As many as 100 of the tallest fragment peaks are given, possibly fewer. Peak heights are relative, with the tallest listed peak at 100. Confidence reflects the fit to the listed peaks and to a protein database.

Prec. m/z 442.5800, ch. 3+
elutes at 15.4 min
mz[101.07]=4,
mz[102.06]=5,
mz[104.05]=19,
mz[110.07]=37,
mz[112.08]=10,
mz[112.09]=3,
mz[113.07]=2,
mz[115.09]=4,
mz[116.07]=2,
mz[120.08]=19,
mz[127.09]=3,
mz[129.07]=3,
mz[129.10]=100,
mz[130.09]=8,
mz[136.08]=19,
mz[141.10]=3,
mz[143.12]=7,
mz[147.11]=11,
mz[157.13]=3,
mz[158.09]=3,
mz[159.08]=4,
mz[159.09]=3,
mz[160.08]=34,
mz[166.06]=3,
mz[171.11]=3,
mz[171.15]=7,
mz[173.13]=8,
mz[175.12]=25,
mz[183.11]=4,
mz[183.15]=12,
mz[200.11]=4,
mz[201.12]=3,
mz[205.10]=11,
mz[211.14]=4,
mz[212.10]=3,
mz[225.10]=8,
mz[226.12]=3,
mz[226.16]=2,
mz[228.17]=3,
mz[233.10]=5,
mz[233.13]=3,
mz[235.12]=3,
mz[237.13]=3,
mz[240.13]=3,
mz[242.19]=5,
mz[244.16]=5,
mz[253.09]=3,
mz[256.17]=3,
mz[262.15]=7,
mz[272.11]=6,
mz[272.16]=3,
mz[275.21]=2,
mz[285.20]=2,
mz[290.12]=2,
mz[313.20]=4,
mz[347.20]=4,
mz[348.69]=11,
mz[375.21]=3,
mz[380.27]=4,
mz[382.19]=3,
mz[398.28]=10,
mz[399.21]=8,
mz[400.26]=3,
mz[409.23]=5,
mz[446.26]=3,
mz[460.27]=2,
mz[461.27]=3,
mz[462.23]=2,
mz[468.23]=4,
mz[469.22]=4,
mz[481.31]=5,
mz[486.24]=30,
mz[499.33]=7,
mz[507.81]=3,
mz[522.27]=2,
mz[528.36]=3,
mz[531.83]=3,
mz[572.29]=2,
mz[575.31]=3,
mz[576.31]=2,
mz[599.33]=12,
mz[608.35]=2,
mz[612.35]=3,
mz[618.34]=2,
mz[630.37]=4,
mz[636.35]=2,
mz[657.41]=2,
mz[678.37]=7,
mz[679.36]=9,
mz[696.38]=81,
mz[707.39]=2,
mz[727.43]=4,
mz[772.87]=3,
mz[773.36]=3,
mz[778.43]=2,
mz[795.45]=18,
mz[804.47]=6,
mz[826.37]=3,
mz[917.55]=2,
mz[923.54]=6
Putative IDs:
* MTGLKVPLSHSR	90%
Elemental formula: C57H100N18O16S | Monoisotopic mass: 1324.7285 Da | Precursor mass error: -7.8 ppm | Bond coverage: 10 of 11 | Taxon: Homo sapiens | Precursor neutral mass: 1324.718 Da
Fragment matches: imm(M) = 104.05 | imm(H) = 110.07 | imm(R-17) = 112.09 | internal GL-28 = 143.12 | y1-17 = 158.09 | internal TG = 159.08 | internal GL = 171.11 | internal LS-28 = 173.13 | y1 = 175.12 | internal LS-18 = 183.11 | internal PL-28 = 183.15 | y3(2+) = 200.11 | internal LS = 201.12 | a2 = 205.10 | internal PL = 211.14 | internal SH = 225.10 | internal KV = 228.17 | b2 = 233.10 | internal LK = 242.19 | y2 = 262.15 | b3-18 = 272.11 | internal TGL = 272.16 | b3 = 290.12 | y6(2+) = 348.69 | y3-17 = 382.19 | internal GLKV = 398.28 | y3 = 399.21 | internal TGLK = 400.26 | y4-18 = 468.23 | y4-17 = 469.22 | y4 = 486.24 | internal PLSHS = 522.27 | y5 = 599.33 | b6-18 = 612.35 | b6 = 630.37 | y6-18 = 678.37 | y6-17 = 679.36 | y6 = 696.38 | y7-17 = 778.43 | y7 = 795.45 | y8 = 923.54
Probably mixed in: VVNPLFEKRPK, charge 3, m/z 442.93; its peaks: y1 = 147.11 | y2 = 244.16 | y4 = 528.36 | y5 = 657.41 | y6 = 804.47 | y7 = 917.55

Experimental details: Origin (species): Homo sapiens. Conditions of this sample: material: fibroblast cells; treatment: interleukin 1-beta; extract: nuclear protein fraction; method: data-dependent LC-MS/MS, Q Exactive, label-free. Enzymatic digestion was performed using trypsin. Fragmentation used: HCD.